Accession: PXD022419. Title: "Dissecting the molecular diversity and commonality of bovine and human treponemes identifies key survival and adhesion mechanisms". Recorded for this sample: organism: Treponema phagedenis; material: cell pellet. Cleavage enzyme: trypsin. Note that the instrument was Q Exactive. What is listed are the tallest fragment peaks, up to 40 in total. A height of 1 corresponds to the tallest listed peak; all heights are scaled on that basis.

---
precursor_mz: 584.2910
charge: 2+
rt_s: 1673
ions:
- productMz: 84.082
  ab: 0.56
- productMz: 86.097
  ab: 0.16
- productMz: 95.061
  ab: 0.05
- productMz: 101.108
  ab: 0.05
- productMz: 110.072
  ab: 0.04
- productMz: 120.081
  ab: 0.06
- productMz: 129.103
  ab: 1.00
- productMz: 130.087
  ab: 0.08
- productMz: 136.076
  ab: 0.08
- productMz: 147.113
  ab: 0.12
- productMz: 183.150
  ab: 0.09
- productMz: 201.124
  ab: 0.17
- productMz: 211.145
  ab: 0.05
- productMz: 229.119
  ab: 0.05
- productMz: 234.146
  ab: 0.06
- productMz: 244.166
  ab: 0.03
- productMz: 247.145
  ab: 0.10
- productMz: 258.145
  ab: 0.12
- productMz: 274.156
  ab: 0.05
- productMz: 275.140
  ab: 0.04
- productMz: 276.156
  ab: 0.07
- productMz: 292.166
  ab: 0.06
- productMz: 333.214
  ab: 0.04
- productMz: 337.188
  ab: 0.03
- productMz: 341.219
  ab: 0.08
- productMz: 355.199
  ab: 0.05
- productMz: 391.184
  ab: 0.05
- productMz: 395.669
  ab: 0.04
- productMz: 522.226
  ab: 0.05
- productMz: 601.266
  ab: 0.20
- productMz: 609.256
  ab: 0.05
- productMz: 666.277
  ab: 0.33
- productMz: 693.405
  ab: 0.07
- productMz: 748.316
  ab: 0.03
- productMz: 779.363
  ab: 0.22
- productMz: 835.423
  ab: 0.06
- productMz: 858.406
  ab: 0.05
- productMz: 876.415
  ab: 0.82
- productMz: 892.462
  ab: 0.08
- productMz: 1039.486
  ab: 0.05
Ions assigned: 147.11 (y1 +K); 276.16 (y2 +E); 391.18 (y3 +D); 522.23 (y4 +M); 609.26 (y5 +S); 666.28 (y6 +G); 779.36 (y7 +L); 876.42 (y8 +P); 1039.49 (y9 +Y); 292.17 (b2 +KY); 129.10 (y1-H2O); 130.09 (y1-NH3); 258.15 (y2-H2O); 858.41 (y8-H2O); 274.16 (b2-H2O); 275.14 (b2-NH3); 101.11 (a1); 183.15 (int(PL-CO)); 211.15 (int(PL)); 355.20 (int(PLGS)); 601.27 (int(PLGSMD)); 84.08 (Imm-K-NH3); 86.10 (Imm-L/I); 136.08 (Imm-Y)
Likeliest peptide: KYPLGSMDEK
Confidence: 0.99
Elemental formula: C51H82N12O17S; Precursor error: +2.8 ppm; Bonds covered: 9 of 9; Precursor neutral mass: 1166.567 Da; Stretches of unproven order: none